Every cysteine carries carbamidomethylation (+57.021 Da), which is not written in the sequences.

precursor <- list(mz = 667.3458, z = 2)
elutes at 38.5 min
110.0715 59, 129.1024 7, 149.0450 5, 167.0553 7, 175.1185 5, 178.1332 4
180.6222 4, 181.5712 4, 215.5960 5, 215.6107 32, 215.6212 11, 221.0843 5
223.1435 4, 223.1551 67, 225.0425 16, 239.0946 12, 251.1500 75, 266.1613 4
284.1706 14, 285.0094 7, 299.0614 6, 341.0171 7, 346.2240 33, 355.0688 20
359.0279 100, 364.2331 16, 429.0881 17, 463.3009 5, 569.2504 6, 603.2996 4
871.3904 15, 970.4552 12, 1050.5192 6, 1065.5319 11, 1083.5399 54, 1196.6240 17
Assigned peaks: y2 284.1706 | y9 970.4552 | y10 1083.5399 | y11 1196.6240 | b2 251.1500 | b3 364.2331 | b10 1050.5192 | y1-H2O 129.1024 | y2-H2O 266.1613 | y10-H2O 1065.5319 | b3-H2O 346.2240 | a2 223.1551 | imm H 110.0715
Best candidate: HLIAGN(deam)KDAEHK 70%

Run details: Conditions of this sample: organism: microbial mat metagenome (Epsilon- and Gammaproteobacteria); material: filamentous microbial biofilm; setting: shallow-water marine gas vent, about 3 m depth; extract: total protein, Laemmli buffer and urea, in-gel trypsin digest; method: label-free nanoLC-MS/MS, C18, Q Exactive HF, data-dependent acquisition. Digestion enzyme: trypsin.